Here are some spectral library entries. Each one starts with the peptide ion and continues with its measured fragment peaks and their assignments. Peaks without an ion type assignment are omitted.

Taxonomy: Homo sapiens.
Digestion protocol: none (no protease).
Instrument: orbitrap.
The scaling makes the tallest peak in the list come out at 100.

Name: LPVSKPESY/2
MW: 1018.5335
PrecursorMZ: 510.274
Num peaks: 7
136.076 100 imm. Y
182.082 18 y1
183.150 9 a2
495.211 25 y4
710.338 33 y6
809.408 32 y7
906.459 75 y8
Probability: 99%

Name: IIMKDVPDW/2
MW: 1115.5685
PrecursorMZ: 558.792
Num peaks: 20
84.081 20 imm. K-NH3
86.097 100 imm. L/I
104.053 3 imm. M
159.091 18 imm. W
199.180 60 a2
205.097 25 y1
213.087 13 int PD
227.175 20 b2
260.142 6 int MK
320.123 10 y2
343.197 3 int KDV
375.169 4 int MKD
417.176 39 y3
474.237 21 int MKDV
601.335 12 b5
700.405 27 b6
759.367 7 y6
890.405 45 y7
912.480 15 b8
1003.489 7 y8
Probability: 99%